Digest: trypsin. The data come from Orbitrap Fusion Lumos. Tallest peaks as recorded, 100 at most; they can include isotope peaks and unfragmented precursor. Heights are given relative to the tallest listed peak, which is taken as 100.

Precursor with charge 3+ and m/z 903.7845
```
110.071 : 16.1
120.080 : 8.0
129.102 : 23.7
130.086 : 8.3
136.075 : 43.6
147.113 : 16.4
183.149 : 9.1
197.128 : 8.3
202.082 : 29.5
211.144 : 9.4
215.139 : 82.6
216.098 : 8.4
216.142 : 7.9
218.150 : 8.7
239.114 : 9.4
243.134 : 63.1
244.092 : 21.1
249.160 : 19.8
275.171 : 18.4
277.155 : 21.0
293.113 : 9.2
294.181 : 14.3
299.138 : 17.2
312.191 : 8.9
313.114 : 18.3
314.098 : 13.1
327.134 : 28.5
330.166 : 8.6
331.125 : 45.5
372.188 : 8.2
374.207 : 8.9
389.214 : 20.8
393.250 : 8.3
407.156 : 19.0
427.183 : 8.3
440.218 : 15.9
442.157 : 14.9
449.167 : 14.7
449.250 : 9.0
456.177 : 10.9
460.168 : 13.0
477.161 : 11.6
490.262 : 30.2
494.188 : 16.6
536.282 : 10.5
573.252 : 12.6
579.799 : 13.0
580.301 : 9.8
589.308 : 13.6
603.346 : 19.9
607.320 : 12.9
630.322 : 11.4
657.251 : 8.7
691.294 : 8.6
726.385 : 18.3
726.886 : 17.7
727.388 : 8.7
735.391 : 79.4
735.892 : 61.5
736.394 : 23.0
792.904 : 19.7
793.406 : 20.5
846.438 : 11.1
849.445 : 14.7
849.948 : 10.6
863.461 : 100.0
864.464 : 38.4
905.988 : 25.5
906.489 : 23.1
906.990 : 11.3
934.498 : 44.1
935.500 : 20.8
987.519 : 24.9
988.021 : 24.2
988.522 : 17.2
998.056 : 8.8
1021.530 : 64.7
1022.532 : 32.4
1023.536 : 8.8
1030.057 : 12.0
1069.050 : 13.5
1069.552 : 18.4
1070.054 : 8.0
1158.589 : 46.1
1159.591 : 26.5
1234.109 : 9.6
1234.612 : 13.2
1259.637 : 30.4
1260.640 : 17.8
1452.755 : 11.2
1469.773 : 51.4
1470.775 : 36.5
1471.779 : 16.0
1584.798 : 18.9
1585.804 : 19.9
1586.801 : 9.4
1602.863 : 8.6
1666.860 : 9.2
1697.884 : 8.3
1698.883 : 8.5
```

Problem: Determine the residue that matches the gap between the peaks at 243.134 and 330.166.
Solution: Delta = 87.032; match: serine (S) (residue mass 87.032).

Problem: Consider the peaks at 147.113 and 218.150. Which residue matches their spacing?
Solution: Difference 71.037, in line with alanine (A) (residue mass 71.037).

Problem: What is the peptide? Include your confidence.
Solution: IESNEYYLIDPLTHSAPYLTNGAK (near certain, 99%)

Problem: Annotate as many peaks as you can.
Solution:
m/z 110.071: imm(H)
m/z 129.102: y1-H2O
m/z 130.086: y1-NH3
m/z 136.075: imm(Y)
m/z 147.113: y1
m/z 183.149: int(PL-CO)
m/z 202.082: int(SN)
m/z 211.144: int(PL)
m/z 215.139: a2
m/z 216.098: int(TN)
m/z 216.142: a2+i
m/z 218.150: y2
m/z 239.114: int(TH)
m/z 243.134: b2
m/z 244.092: int(NE)
m/z 249.160: int(YL-CO)
m/z 275.171: y3
m/z 277.155: int(YL)
m/z 293.113: int(EY)
m/z 294.181: int(PLT-H2O)
m/z 299.138: int(YY-CO)
m/z 312.191: int(PLT)
m/z 313.114: int(ESN-H2O)
m/z 327.134: int(YY)
m/z 330.166: b3
m/z 331.125: int(ESN)
m/z 372.188: y4-NH3
m/z 374.207: int(PYL)
m/z 389.214: y4
m/z 407.156: int(NEY)
m/z 427.183: b4-NH3
m/z 440.218: int(YYL)
m/z 449.250: int(PLTH)
m/z 456.177: int(EYY)
m/z 460.168: int(ESNE)
m/z 490.262: y5
m/z 494.188: int(SNEY)
m/z 536.282: int(PLTHS)
m/z 573.252: b5
m/z 579.799: y11^2
m/z 580.301: y11^2+i
m/z 603.346: y6
m/z 607.320: int(PLTHSA)
m/z 630.322: y12^2
m/z 726.385: y14-H2O^2
m/z 726.886: y14-H2O^2+i
m/z 727.388: y14-H2O^2+2i
m/z 735.391: y14^2
m/z 735.892: y14^2+i
m/z 736.394: y14^2+2i
m/z 792.904: y15^2
m/z 793.406: y15^2+i
m/z 846.438: y8-NH3
m/z 849.445: y16^2
m/z 849.948: y16^2+i
m/z 863.461: y8
m/z 864.464: y8+i
m/z 905.988: y17^2
m/z 906.489: y17^2+i
m/z 906.990: y17^2+2i
m/z 934.498: y9
m/z 935.500: y9+i
m/z 987.519: y18^2
m/z 988.021: y18^2+i
m/z 988.522: y18^2+2i
m/z 1021.530: y10
m/z 1022.532: y10+i
m/z 1023.536: y10+2i
m/z 1069.050: y19^2
m/z 1069.552: y19^2+i
m/z 1070.054: y19^2+2i
m/z 1158.589: y11
m/z 1159.591: y11+i
m/z 1234.109: y22^2
m/z 1234.612: y22^2+i
m/z 1259.637: y12
m/z 1260.640: y12+i
m/z 1452.755: y14-NH3
m/z 1469.773: y14
m/z 1470.775: y14+i
m/z 1471.779: y14+2i
m/z 1584.798: y15
m/z 1585.804: y15+i
m/z 1586.801: y15+2i
m/z 1697.884: y16
m/z 1698.883: y16+i

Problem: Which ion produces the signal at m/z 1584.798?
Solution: m/z 1584.798: y15, the last 15 residues (DPLTHSAPYLTNGAK), charge 1+.

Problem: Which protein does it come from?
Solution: Uncharacterized protein (CTI16_07380, A0AAJ3RNI1), residues 92 to 115; it is shared, with other genes numbering 10.